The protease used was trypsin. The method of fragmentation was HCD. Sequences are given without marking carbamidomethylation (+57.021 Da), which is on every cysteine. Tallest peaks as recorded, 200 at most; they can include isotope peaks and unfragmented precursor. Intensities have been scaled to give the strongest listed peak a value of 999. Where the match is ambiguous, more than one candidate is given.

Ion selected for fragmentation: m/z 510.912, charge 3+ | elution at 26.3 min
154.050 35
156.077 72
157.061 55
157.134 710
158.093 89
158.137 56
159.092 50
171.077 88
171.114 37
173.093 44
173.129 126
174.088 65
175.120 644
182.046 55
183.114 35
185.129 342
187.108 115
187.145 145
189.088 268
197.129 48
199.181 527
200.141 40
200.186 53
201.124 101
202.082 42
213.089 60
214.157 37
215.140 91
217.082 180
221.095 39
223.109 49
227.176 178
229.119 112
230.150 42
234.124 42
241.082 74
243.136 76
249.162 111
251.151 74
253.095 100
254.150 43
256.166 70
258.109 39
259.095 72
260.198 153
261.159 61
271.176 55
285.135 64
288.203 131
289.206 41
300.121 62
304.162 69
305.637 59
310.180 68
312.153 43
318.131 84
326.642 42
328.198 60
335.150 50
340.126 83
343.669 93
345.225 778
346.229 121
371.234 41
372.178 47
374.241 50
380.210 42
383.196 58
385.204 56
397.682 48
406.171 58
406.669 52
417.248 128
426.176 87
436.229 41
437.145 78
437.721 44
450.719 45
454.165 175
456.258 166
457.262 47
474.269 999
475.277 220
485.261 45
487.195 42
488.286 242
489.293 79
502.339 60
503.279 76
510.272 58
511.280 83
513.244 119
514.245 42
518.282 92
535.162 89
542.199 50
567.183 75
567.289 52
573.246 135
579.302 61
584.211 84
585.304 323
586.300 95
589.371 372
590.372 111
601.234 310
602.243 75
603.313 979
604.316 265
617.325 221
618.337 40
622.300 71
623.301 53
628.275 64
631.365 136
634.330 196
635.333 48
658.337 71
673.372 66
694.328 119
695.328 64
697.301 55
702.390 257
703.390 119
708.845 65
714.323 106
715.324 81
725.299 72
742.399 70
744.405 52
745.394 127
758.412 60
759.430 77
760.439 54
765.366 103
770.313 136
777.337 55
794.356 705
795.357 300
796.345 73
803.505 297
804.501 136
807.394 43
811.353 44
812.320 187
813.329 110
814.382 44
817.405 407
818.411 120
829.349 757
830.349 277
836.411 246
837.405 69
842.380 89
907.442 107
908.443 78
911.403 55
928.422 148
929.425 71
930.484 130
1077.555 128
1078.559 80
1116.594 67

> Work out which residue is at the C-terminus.
Arginine (R)

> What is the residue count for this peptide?
It contains 13 residues.

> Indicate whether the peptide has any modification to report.
None to report.

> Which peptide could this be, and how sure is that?
1. NSDHFIDVEEGIR (confidence 99%)

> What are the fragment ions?
m/z 175.120: y1 +R
m/z 288.203: y2 +I
m/z 345.225: y3 +G
m/z 474.269: y4 +E
m/z 603.313: y5 +E
m/z 702.390: y6 +V
m/z 817.405: y7 +D
m/z 930.484: y8 +I
m/z 1077.555: y9 +F
m/z 708.845: y12 2+ +SDH
m/z 202.082: b2 +NS
m/z 454.165: b4 +DH
m/z 601.234: b5 +F
m/z 714.323: b6 +I
m/z 829.349: b7 +D
m/z 928.422: b8 +V
m/z 158.093: y1-NH3
m/z 271.176: y2-NH3
m/z 328.198: y3-NH3
m/z 456.258: y4-H2O
m/z 585.304: y5-H2O
m/z 437.145: b4-NH3
m/z 584.211: b5-NH3
m/z 697.301: b6-NH3
m/z 811.353: b7-H2O
m/z 812.320: b7-NH3
m/z 406.171: b7-H2O 2+
m/z 911.403: b8-NH3
m/z 174.088: a2
m/z 426.176: a4
m/z 573.246: a5
m/z 171.114: int. GI
m/z 201.124: int. ID-CO
m/z 229.119: int. ID
m/z 241.082: int. EE-H2O
m/z 253.095: int. DH
m/z 259.095: int. EE
m/z 261.159: int. FI
m/z 285.135: int. HF
m/z 340.126: int. SDH
m/z 487.195: int. SDHF
m/z 513.244: int. DHFI
m/z 289.206: y2 isotope
m/z 346.229: y3 isotope
m/z 406.669: b7-H2O 2+ isotope
m/z 457.262: y4-H2O isotope
m/z 475.277: y4 isotope
m/z 514.245: int. DHFI isotope
m/z 602.243: b5 isotope
m/z 604.316: y5 isotope
m/z 703.390: y6 isotope
m/z 715.324: b6 isotope
m/z 813.329: b7-NH3 isotope
m/z 818.411: y7 isotope
m/z 830.349: b7 isotope
m/z 929.425: b8 isotope
m/z 1078.559: y9 isotope

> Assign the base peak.
That peak, m/z 474.269, is y4: the last 4 residues (EGIR), charge 1+.